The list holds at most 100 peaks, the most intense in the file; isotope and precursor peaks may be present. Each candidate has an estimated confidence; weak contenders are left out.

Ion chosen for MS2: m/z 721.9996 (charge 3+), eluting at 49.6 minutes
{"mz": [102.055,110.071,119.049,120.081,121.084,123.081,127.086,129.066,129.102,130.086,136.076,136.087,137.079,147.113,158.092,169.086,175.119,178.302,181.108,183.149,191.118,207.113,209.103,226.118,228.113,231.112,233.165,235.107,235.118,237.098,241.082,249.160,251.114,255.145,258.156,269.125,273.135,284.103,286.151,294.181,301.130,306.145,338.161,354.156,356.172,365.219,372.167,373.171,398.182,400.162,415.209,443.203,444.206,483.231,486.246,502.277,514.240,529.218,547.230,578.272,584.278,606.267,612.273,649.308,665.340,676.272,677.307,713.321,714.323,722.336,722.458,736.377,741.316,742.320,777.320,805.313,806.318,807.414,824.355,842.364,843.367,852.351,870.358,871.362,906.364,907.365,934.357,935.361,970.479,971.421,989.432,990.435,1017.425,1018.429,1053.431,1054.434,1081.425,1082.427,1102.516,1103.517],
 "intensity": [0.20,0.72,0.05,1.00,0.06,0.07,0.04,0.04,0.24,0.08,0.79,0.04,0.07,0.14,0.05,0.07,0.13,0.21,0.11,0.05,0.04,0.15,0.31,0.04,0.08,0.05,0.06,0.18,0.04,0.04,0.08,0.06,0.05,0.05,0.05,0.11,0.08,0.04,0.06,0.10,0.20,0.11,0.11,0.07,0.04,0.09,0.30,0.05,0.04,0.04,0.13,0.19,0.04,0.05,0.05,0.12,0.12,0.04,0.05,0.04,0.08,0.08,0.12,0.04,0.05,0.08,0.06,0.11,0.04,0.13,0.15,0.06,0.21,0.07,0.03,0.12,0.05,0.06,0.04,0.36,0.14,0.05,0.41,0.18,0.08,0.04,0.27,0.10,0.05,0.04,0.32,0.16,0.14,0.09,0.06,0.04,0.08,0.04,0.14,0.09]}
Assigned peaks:
102.055	a1
110.071	immonium H
120.081	immonium F
121.084	immonium F M+1
129.102	y1-H2O
130.086	y1-NH3
136.076	immonium Y
137.079	immonium Y M+1
147.113	y1
181.108	internal HA-CO
207.113	internal YA-CO
209.103	internal HA
235.107	internal YA
258.156	a2
269.125	b2-NH3
273.135	internal YH-CO
286.151	b2
294.181	y2
301.130	internal YH
306.145	internal YAA
356.172	internal HAF
365.219	y3
372.167	internal AYH
373.171	internal AYH M+1
443.203	internal AAYH
444.206	internal AAYH M+1
483.231	b4-CH4SO
502.277	y4
529.218	b4-H2O
547.230	b4
612.273	b5-CH4SO
665.340	y5
676.272	b5
736.377	y6
741.316	b12-H2O++
777.320	a6
805.313	b6
806.318	b6 M+1
807.414	y7
870.358	b7-CH4SO
871.362	b7-CH4SO M+1
906.364	a7
907.365	a7 M+1
934.357	b7
935.361	b7 M+1
970.479	y8
1017.425	b8-CH4SO
1018.429	b8-CH4SO M+1
1053.431	a8
1054.434	a8 M+1
1081.425	b8
1082.427	b8 M+1
Peptide: ERM[Oxidation]NEEEFIYAAYHAFK (confident)
Error: +1.8 ppm | Explained intensity: 67% | Protein match: Cryptocyanin (O3P69_003807, A0AAW0UFM7) | Protein positions: 148-164 | Protein's organism: Scylla paramamosain | Precursor neutral mass: 2162.977 Da

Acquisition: The sample was sourced from Scylla paramamosain. Proteolysis: trypsin. Spectra from Orbitrap Fusion Lumos, fragmentation method HCD.